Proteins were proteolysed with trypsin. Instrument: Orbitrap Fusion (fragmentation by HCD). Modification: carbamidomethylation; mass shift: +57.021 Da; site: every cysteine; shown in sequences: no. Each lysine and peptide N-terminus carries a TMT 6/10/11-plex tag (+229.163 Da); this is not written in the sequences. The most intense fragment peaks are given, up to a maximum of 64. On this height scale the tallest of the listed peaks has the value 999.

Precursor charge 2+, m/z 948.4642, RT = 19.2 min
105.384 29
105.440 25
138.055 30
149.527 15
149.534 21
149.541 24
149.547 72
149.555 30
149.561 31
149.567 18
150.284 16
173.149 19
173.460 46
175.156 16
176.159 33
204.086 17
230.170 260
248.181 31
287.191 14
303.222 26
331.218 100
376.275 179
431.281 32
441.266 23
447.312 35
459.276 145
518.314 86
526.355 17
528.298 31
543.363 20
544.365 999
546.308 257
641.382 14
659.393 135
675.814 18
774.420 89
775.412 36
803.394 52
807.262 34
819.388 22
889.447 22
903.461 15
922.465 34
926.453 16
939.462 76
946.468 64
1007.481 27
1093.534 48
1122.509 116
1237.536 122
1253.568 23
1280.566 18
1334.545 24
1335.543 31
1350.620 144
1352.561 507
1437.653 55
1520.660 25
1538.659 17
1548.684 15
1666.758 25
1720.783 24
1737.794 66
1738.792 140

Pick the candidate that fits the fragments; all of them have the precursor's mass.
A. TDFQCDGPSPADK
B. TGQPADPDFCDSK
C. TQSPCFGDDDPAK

Candidate C: TQSPCFGDDDPAK.

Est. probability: 0.99
What each peak is:
mz,ion
376.275,y1 +K
447.312,y2 +A
544.365,y3 +P
659.393,y4 +D
774.420,y5 +D
889.447,y6 +D
946.468,y7 +G
1093.534,y8 +F
1253.568,y9 +C
1350.620,y10 +P
675.814,y10^2
1437.653,y11 +S
331.218,b1 +T
459.276,b2 +Q
546.308,b3 +S
803.394,b5 +PC
1007.481,b7 +FG
1122.509,b8 +D
1237.536,b9 +D
1352.561,b10 +D
1520.660,b12 +PA
526.355,y3-H2O
641.382,y4-H2O
1548.684,y12-NH3
441.266,b2-H2O
528.298,b3-H2O
1334.545,b10-H2O
1335.543,b10-NH3
303.222,a1
431.281,a2
518.314,a3
939.462,precursor-H2O^2
230.170,intact tag